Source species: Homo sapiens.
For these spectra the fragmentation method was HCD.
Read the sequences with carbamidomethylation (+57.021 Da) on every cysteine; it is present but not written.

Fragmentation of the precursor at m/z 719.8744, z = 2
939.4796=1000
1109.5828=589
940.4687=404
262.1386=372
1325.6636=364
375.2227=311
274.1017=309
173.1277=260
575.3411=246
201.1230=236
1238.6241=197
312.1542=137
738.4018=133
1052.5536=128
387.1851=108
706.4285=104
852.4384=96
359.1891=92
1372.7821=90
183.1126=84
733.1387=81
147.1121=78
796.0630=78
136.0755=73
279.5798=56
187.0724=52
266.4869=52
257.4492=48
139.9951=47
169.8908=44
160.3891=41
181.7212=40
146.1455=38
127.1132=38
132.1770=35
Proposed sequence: ISEGLSNYSIIDK
Chance of being right: 99%
Molecular formula: C63H103N15O23
Monoisotopic mass: 1437.7351 Da
Share of listed intensity explained: 80%
Protein match: Kit ligand (KITLG, P21583)
Residues: 91-103
Taxon: Homo sapiens
Stretches of unproven order: S9-I10
Fragment matches: 147.1121: y1+ +K, 262.1386: y2+ +D, 375.2227: y3+ +I, 575.3411: y5+ +SI, 738.4018: y6+ +Y, 852.4384: y7+ +N, 939.4796: y8+ +S, 1052.5536: y9+ +L, 1109.5828: y10+ +G, 1238.6241: y11+ +E, 1325.6636: y12+ +S, 201.1230: b2+ +IS, 387.1851: b4+ +EG, 183.1126: b2-H2O+, 312.1542: b3-H2O+, 173.1277: a2+, 359.1891: a4+, 187.0724: int EG, 274.1017: int SEG, 136.0755: Imm-Y